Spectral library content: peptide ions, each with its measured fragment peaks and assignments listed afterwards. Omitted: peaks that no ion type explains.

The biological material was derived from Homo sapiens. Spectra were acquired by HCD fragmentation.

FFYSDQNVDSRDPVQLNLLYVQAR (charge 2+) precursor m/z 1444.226
120.082 12 immonium F
136.076 6 immonium Y
175.120 19 y1
246.156 4 y2
267.151 2 a2
295.145 5 b2
357.188 5 y3-NH3
359.168 6 internal-DSR
374.214 5 y3
473.284 8 y4
636.343 6 y5
749.432 3 y6
862.518 2 y7
886.497 100 y15++
944.010 3 y16++
976.551 2 y8
1106.083 13 y19-NH3++
1114.597 38 y19++
1359.597 2 b11
1413.826 54 y12
1435.707 29 parent-NH3++
1474.619 34 b12
1528.861 2 y13
1772.002 8 y15
Estimated confidence: 0.99

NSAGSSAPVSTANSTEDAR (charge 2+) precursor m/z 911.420
202.083 5 b2
246.157 15 y2
255.111 3 b3-H2O
273.120 4 b3
330.141 3 b4
399.165 4 b5-H2O
557.234 4 b7-H2O
558.218 5 b7-NH3
624.300 3 y12++
624.801 5 y12++ isotope
792.352 6 y7
964.446 10 y9
1051.482 23 y10
1230.567 4 y12-NH3
1247.591 100 y12
1318.623 9 y13
1405.653 5 y14
1549.707 4 y16
Estimated confidence: 0.99

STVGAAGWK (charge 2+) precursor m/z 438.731
129.102 100 y1-H2O
130.086 17 y1-NH3
147.112 31 y1
159.091 16 immonium W
161.091 43 a2
171.076 24 b2-H2O
189.086 39 b2
228.133 5 internal-VGA
257.123 8 internal-GAAG
270.145 10 b3-H2O
333.191 18 y2
390.212 22 y3
461.249 17 y4
532.286 13 y5
589.307 79 y6
688.376 54 y7
Estimated confidence: 0.99

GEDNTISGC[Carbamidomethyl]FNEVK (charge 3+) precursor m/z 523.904
102.056 43 immonium E
120.081 100 immonium F
129.103 84 y1-H2O
130.087 63 y1-NH3
133.044 46 immonium C(cam)
145.061 11 internal-SG
147.113 98 y1
159.077 39 a2
173.129 15 internal-IS-CO
183.114 13 internal-IS-H2O
187.072 44 b2
187.144 17 internal-TI-CO
201.125 25 internal-IS
215.139 14 internal-TI
216.099 18 internal-NT
230.078 13 internal-DN
246.182 30 y2
258.145 18 internal-ISG
313.114 22 internal-DNT-H2O
331.125 17 internal-DNT
398.686 12 y6++
489.269 27 y4
499.182 25 b5-H2O
500.168 20 b5-NH3
517.190 39 b5
636.339 49 y5
796.365 23 y6
853.390 29 y7
940.420 89 y8
Estimated confidence: 0.99

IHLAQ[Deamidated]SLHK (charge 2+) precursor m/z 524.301
110.072 100 immonium H
129.103 26 y1-H2O
130.087 12 y1-NH3
147.113 17 y1
183.113 10 internal-SL-H2O
201.124 21 internal-SL
223.156 19 a2
251.151 50 b2
266.163 7 y2-H2O
284.173 14 y2
364.236 11 b3
435.273 5 b4
458.753 4 y8-H2O++
467.761 31 y8++
613.329 3 y5
651.347 7 b6
684.371 18 y6
779.437 5 y7-H2O
797.454 33 y7
Estimated confidence: 0.99

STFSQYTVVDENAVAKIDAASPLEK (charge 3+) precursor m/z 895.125
120.081 100 immonium F
129.102 43 y1-H2O
130.086 13 y1-NH3
136.076 44 immonium Y
143.081 11 internal-AA
147.113 28 y1
161.092 14 a2
171.076 12 b2-H2O
173.128 18 internal-TV-CO
189.087 27 b2
201.123 18 internal-TV
207.112 13 internal-FS-CO
216.097 25 internal-SQ
235.108 13 internal-FS
242.150 11 internal-AVA
258.144 15 y2-H2O
276.155 22 y2
292.129 51 internal-QY
318.144 60 b3-H2O
336.155 11 b3
340.186 13 internal-PLE
345.156 13 internal-FSQ-H2O
363.166 13 internal-FSQ
379.160 10 internal-SQY
405.175 12 b4-H2O
423.186 12 b4
430.154 10 internal-DENA
486.291 66 y4
573.324 25 y5
644.360 10 y6
715.398 18 y7
830.424 25 y8
835.930 14 y16++
836.434 16 y16++ isotope
885.466 26 y17++
934.997 11 y18++
935.501 14 y18++ isotope
943.508 24 y9
Estimated confidence: 0.99